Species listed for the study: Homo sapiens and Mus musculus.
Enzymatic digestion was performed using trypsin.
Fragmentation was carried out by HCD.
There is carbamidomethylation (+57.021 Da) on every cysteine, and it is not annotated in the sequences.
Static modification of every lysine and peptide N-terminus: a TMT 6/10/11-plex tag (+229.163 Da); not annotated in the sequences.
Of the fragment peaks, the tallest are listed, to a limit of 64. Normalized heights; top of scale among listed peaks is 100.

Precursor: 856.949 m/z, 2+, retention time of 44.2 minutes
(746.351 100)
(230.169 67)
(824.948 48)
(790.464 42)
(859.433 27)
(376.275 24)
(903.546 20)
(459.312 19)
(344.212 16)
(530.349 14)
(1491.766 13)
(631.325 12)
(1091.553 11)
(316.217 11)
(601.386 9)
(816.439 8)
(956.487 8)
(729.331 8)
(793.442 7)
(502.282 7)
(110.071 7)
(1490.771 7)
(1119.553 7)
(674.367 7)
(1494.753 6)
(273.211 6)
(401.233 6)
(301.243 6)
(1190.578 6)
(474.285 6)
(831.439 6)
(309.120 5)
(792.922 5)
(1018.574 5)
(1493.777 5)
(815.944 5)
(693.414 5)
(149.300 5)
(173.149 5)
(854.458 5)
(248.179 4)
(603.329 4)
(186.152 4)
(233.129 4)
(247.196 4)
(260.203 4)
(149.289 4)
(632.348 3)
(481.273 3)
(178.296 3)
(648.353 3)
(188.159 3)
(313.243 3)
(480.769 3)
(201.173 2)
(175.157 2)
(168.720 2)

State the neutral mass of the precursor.
Neutral mass: 1711.883 Da; formula: (m/z − 1.00728) × 2.

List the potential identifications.
NGTEDLPYAM[Oxidation]K
Certainty: 0.99

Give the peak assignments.
m/z 376.275: y1
m/z 854.458: y5
m/z 344.212: b1
m/z 401.233: b2
m/z 502.282: b3
m/z 631.325: b4
m/z 746.351: b5
m/z 859.433: b6
m/z 956.487: b7
m/z 1119.553: b8
m/z 1190.578: b9
m/z 459.312: y2-CH4SO
m/z 530.349: y3-CH4SO
m/z 693.414: y4-CH4SO
m/z 790.464: y5-CH4SO
m/z 903.546: y6-CH4SO
m/z 1018.574: y7-CH4SO
m/z 729.331: b5-NH3
m/z 316.217: a1
m/z 474.285: a3
m/z 603.329: a4
m/z 831.439: a6
m/z 1091.553: a8
m/z 824.948: parent-CH4SO++
m/z 230.169: intact tag

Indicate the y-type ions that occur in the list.
y1 and y5.